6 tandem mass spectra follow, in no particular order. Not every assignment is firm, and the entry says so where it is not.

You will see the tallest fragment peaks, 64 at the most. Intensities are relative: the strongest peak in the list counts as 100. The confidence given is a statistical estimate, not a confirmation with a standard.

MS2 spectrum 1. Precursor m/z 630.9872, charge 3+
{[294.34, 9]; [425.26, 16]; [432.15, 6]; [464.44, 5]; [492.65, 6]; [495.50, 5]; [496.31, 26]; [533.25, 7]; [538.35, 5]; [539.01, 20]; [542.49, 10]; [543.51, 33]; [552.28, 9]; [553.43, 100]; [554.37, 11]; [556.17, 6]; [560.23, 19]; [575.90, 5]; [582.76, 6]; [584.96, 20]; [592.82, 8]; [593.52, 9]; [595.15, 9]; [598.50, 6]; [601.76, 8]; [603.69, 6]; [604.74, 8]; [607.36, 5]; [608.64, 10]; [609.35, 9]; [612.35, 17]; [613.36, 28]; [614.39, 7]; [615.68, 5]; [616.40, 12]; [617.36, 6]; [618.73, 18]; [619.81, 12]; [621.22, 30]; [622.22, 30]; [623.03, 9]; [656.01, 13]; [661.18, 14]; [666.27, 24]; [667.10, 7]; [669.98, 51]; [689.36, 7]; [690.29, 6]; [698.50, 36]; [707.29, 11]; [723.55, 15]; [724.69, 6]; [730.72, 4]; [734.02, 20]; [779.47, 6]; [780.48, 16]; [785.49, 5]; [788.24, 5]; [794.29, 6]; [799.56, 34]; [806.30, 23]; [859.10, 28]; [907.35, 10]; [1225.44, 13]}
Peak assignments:
y5 666.27
y8 +GPS 907.35
y12(2+) 669.98
y13(2+) +Q 734.02
b4 425.26
b5 +Q 553.43
b9(2+) 492.65
b12 +GPS 1225.44
b12(2+) 613.36
b16(2+) 859.10
a6 612.35
b5 13C 554.37
y5 13C 667.10
Peptide: SVHTQSGRMGPSEPKHR
Confidence in the match: 0.75
Neutral mass: 1889.940 Da

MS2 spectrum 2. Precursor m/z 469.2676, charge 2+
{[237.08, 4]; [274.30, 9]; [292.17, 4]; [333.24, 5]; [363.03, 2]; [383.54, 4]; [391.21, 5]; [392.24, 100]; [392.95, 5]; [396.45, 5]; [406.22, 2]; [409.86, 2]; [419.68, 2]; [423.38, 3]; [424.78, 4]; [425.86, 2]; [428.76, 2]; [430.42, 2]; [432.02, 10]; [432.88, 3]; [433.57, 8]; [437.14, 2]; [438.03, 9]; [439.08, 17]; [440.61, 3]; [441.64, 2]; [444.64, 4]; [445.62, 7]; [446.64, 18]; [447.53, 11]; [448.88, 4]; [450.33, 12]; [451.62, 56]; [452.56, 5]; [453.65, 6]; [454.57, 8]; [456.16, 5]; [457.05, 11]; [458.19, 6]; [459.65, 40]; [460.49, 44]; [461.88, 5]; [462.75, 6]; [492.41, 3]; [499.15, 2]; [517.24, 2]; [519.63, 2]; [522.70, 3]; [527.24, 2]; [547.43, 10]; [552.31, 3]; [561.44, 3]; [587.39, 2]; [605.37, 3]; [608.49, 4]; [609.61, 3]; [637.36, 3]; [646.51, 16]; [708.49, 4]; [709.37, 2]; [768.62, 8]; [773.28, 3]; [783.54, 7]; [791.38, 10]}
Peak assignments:
y2 +WK 333.24
y3 +L 446.64
y4 +T 547.43
y5 +V 646.51
y6 +H 783.54
y6(2+) 392.24
b3 +GPH 292.17
b4 +V 391.21
b5 +T 492.41
b6 +L 605.37
b7 +W 791.38
y7-H2O(2+) 432.02
b6-H2O 587.39
b3-H2O or y4(2+) 274.30
p-H2O(2+) 460.49
Peptide: GPHVTLWK
Confidence in the match: 0.99
Molecular formula: C45H68N12O10; Protein match: U3 small nucleolar RNA-associated protein 7 (UTP7, P40055); Neutral mass: 936.521 Da

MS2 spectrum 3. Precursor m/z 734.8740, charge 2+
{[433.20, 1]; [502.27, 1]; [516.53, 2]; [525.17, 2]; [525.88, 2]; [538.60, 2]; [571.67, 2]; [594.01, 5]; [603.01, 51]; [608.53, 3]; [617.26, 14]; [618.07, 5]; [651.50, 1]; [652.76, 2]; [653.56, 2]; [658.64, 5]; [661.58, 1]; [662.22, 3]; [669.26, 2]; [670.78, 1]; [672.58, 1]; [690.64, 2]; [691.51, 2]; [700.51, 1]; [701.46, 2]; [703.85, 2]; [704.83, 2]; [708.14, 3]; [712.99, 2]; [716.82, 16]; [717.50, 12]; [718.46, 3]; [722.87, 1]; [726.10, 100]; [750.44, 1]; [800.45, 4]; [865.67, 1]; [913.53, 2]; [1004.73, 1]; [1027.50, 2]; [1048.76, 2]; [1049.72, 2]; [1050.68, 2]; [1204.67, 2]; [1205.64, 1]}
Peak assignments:
y6 701.46
y7 +V 800.45
y8 +I 913.53
y9(2+) +H 525.88
y11(2+) +PG 603.01
y12(2+) +T 653.56
p-H2O(2+) 726.10
Peptide: YTPGHIVC[Carbamidomethyl]VGTHK
Confidence in the match: 0.99
Molecular formula: C65H101N19O18S; Protein match: Serine/threonine-protein kinase AKL1 (AKL1, P38080); Neutral mass: 1467.733 Da

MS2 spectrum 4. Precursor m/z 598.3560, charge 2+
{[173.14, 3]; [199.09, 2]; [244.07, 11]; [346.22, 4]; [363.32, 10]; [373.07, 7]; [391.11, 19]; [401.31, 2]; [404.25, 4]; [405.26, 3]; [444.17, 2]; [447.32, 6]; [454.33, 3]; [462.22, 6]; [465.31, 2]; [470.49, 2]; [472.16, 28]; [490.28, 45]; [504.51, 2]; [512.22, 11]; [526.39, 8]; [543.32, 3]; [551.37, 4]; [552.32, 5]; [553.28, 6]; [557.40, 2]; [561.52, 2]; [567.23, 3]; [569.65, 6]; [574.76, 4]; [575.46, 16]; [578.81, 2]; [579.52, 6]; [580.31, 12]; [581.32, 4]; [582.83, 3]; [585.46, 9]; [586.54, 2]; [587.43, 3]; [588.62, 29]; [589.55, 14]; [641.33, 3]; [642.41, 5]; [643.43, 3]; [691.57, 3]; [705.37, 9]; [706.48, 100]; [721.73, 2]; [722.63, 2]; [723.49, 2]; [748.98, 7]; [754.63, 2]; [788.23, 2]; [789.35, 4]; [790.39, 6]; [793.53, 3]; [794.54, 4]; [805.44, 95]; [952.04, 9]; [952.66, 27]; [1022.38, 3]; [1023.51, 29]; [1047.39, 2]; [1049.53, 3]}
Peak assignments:
y9 952.66
b5 567.23
b2 or y2 244.07
Peptide: QDLIPSIGKPK
Confidence in the match: 0.90
Molecular formula: C54H94N14O16; Protein match: Putative pyridoxal kinase BUD17 (BUD17, P53727); Neutral mass: 1194.697 Da

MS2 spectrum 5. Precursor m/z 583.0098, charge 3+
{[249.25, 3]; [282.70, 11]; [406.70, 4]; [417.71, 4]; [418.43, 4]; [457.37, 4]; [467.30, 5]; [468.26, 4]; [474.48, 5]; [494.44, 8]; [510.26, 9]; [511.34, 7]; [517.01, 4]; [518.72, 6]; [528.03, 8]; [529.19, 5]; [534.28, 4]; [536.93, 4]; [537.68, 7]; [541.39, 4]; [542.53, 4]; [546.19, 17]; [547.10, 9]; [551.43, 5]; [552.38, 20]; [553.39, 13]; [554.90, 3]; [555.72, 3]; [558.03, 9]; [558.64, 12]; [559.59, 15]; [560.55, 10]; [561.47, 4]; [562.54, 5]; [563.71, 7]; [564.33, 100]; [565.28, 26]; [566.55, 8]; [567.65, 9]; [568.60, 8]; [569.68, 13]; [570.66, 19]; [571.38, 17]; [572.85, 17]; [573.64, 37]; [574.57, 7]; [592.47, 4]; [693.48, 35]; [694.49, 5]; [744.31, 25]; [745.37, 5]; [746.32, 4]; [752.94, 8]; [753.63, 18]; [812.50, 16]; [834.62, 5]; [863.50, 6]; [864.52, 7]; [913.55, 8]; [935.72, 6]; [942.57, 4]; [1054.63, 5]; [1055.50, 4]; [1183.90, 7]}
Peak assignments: nothing assigned
Peptide: unknown
Neutral mass: 1746.008 Da

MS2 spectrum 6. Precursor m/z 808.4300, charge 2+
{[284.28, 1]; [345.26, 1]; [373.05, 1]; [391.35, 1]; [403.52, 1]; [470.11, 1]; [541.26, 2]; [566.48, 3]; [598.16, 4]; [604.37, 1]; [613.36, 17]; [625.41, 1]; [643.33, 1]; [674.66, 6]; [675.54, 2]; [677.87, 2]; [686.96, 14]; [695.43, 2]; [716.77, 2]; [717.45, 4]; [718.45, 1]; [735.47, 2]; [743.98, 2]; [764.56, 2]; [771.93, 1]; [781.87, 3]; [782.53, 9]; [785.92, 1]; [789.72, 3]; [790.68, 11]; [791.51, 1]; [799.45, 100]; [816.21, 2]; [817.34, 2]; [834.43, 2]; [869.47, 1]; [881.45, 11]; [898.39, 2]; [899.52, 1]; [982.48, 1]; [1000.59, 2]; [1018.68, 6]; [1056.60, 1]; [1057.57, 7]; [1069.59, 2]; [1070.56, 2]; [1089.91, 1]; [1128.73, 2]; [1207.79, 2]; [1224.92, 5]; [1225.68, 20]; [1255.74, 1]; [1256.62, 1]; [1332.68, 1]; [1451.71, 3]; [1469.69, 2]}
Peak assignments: nothing assigned
Peptide: no reliable match
Neutral mass: 1614.845 Da

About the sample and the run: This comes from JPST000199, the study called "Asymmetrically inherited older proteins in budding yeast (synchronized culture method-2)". The sample was sourced from Saccharomyces cerevisiae. The study seeks yeast proteins whose older copies are preferentially retained by mother cells at division, which may contribute to replicative aging. Virgin G1 cells were grown through one synchronized cycle while newly synthesized proteins were labelled with stable-isotope amino acids; mother and daughter cells were then separated and their proteomes analysed in three datasets, each fractionated. Cleaved with trypsin. The data come from LTQ Orbitrap. The fragment scans are low resolution (about ±0.5 m/z).